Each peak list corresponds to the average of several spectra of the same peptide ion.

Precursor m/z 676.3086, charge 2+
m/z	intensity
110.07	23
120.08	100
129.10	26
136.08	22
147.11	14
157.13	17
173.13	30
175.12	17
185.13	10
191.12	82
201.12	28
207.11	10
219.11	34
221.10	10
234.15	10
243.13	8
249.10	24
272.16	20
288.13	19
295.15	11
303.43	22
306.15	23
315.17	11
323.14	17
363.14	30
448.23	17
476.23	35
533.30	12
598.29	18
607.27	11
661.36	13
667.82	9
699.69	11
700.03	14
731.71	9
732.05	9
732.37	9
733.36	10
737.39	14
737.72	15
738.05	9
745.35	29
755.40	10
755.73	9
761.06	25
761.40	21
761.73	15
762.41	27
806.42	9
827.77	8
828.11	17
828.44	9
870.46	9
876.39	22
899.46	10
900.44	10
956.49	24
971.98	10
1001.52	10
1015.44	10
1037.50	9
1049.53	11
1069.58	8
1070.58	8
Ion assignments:
147.11: y1 +K
234.15: y2 +S
598.29: y6
745.35: y7 +F
876.39: y8 +M
249.10: b2 +Q(-17.03)H
363.14: b3 +N
476.23: b4 +L
607.27: b5 +M
129.10: y1-H2O
221.10: a2
448.23: a4
110.07: immonium H
120.08: immonium F
136.08: immonium Y
Candidates: {"Q(-17.03)HNLMFGGSYSK": "secure, 99%"}
Modified residues: cyclisation to pyroglutamate on Q1
Monoisotopic mass: 1350.6027 Da
Explained intensity: 34%
From protein: Hydroxamate siderophore receptor FhuE (fhuE, P16869)

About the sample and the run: The material is from Escherichia coli. Fragmentation used: HCD.